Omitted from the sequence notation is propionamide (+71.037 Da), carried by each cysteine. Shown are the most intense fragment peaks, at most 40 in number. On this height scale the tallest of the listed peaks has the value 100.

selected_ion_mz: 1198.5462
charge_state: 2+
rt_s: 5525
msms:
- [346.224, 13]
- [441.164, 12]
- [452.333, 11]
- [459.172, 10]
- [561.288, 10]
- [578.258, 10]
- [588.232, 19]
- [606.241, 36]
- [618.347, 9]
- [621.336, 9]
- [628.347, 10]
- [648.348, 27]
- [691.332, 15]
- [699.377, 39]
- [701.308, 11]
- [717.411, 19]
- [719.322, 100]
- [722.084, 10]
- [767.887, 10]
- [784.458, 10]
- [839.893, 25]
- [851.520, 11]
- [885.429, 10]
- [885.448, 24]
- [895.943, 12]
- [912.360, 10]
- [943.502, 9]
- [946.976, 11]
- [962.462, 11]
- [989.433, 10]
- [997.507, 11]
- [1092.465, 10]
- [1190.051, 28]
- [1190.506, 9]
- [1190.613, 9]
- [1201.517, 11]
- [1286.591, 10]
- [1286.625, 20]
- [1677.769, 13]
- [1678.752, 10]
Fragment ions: b4-H2O = 441.16; b4 = 459.17; b5-H2O = 588.23; b5 = 606.24; a6 = 691.33; y6 = 699.38; b6-H2O = 701.31; b6 = 719.32; y8 = 885.45; y15^2 = 895.94; b9-H2O = 1092.47; parent-NH3^2 = 1190.05; y11 = 1286.63; y14 = 1677.77
Possible sequences:
1. EDVDFLPYMSWQGEPQEAVR (good)
Modified residues: none
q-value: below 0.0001
Order not fixed by the main ion series: E1-D4, P7-M9, S10-Q12, G13-E14, P15-R20

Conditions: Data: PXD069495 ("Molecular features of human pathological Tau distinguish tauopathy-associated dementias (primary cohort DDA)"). This one is from Homo sapiens. The sample: material: cerebral cortex; clinical group: Alzheimer disease; extract: sarkosyl-insoluble fraction. The digestion used trypsin. Tandem mass spectra were obtained on timsTOF Pro.